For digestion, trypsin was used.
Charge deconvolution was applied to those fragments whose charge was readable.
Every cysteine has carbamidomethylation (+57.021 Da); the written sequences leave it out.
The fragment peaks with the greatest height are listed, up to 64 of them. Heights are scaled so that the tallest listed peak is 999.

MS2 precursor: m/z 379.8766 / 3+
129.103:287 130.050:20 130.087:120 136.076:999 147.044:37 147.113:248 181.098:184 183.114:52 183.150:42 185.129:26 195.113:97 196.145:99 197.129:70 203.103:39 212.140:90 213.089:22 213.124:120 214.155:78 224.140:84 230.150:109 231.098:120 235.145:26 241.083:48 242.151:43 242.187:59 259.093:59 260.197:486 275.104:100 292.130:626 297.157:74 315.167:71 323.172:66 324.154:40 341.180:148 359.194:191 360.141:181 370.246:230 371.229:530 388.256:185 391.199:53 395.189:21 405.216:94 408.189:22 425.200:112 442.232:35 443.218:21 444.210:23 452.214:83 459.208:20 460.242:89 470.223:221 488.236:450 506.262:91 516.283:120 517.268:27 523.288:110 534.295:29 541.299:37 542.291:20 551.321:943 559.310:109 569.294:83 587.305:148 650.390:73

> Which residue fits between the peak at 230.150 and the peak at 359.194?
The interval measures 129.044 and matches glutamate (E), residue mass 129.043.

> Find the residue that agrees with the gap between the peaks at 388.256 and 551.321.
The spacing comes out at 163.065. That corresponds to tyrosine (Y), residue mass 163.063.

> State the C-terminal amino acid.
Residue: lysine (K).

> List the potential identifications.
KTEEVYQLK 0.99

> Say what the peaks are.
129.103 is y(1)-H2O, 130.087 is y(1)-NH3, 136.076 is imm(Y), 147.113 is y(1), 203.103 is int. TE-CO, 212.140 is b(2)-H2O, 213.089 is int. TE-H2O, 213.124 is b(2)-NH3, 214.155 is int. QL-CO, 230.150 is b(2), 231.098 is int. TE, 241.083 is int. EE-H2O, 242.151 is int. QL, 242.187 is y(2)-H2O, 259.093 is int. EE, 260.197 is y(2), 292.130 is int. YQ, 341.180 is b(3)-H2O, 359.194 is b(3), 360.141 is int. TEE, 370.246 is y(3)-H2O, 371.229 is y(3)-NH3, 388.256 is y(3), 391.199 is int. VYQ, 405.216 is int. YQL, 459.208 is int. TEEV, 460.242 is a(4), 470.223 is b(4)-H2O, 488.236 is b(4), 534.295 is y(4)-NH3, 551.321 is y(4), 559.310 is a(5), 569.294 is b(5)-H2O, 587.305 is b(5), 650.390 is y(5)